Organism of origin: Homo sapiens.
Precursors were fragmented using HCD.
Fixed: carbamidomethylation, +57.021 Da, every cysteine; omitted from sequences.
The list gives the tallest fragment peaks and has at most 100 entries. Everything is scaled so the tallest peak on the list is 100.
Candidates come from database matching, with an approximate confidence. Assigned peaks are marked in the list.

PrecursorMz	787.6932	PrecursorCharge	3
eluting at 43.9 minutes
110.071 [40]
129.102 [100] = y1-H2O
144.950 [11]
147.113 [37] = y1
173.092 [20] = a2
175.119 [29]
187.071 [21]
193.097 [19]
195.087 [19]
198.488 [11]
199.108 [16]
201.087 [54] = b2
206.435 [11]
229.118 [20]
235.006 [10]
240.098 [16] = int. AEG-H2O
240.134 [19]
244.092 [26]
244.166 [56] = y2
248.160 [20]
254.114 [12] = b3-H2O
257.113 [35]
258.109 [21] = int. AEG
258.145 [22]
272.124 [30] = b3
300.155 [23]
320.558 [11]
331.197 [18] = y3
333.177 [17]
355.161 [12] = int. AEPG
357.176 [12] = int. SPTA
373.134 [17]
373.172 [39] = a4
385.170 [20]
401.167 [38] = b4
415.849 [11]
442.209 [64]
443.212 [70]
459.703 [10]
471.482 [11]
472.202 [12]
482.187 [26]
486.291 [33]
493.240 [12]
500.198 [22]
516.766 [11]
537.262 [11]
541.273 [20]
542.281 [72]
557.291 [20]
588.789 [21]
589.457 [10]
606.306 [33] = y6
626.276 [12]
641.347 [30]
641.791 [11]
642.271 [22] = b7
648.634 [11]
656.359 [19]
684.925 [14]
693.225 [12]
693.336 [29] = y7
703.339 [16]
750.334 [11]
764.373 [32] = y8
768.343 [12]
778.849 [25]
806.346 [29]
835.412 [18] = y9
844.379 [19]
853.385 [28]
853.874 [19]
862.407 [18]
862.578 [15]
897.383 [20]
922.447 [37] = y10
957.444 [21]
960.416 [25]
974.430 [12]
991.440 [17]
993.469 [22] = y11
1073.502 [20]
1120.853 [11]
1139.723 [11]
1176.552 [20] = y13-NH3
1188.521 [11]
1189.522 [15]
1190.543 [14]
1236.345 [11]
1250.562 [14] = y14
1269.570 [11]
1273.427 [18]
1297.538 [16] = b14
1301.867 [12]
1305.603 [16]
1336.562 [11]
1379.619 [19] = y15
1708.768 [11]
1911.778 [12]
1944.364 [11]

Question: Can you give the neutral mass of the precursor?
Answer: Computed: 2360.058 Da. Method: (m/z − 1.00728) × 3.

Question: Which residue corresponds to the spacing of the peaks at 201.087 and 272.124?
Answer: The step is 71.037; alanine (A) has residue mass 71.037 and matches it.

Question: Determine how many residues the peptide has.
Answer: Peptide length = 26 residues.

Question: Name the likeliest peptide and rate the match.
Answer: EAAEPGSPTAAEGEAASAASSTSSPK
Est. probability: 99%
Next best: none

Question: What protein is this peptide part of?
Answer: Myristoylated alanine-rich C-kinase substrate (MARCKS, P29966), residues 112 to 137.